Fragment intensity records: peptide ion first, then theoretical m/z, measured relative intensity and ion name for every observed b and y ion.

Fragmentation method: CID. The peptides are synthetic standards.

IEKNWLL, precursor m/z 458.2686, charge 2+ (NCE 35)
132.102|8 (y1)
243.134|42 (b2)
245.186|17 (y2)
336.179|5 (b5++)
337.205|5 (y5++)
371.229|3 (b3)
392.721|100 (b6++)
401.727|20 (y6++)
431.265|7 (y3)
485.272|3 (b4)
671.351|24 (b5)
673.403|90 (y5)
784.435|93 (b6)
802.446|25 (y6)

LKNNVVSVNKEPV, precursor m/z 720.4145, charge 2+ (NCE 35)
215.139|26 (y2)
242.186|4 (b2)
344.182|4 (y3)
356.229|2 (b3)
378.224|2 (b7++)
470.272|2 (b4)
472.277|5 (y4)
484.780|3 (b9++)
548.827|3 (b10++)
569.341|16 (b5)
586.320|16 (y5)
599.825|3 (y11++)
613.349|59 (b11++)
661.875|26 (b12++)
663.872|6 (y12++)
668.409|35 (b6)
685.388|8 (y6)
755.441|7 (b7)
772.420|29 (y7)
854.509|23 (b8)
871.488|30 (y8)
968.552|8 (b9)
970.557|5 (y9)
1084.600|4 (y10)
1096.647|25 (b10)
1198.643|18 (y11)
1225.690|100 (b11)

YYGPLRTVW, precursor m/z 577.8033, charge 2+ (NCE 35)
205.097|25 (y1)
304.166|2 (y2)
327.134|28 (b2)
375.700|3 (b6++)
384.155|12 (b3)
386.229|2 (y6++)
405.213|2 (y3)
414.740|12 (y7++)
475.758|26 (b8++)
481.208|10 (b4)
496.272|5 (y8++)
561.314|11 (y4)
594.292|2 (b5)
674.398|1 (y5)
750.393|10 (b6)
771.451|17 (y6)
828.473|92 (y7)
851.441|6 (b7)
950.509|100 (b8)
991.536|2 (y8)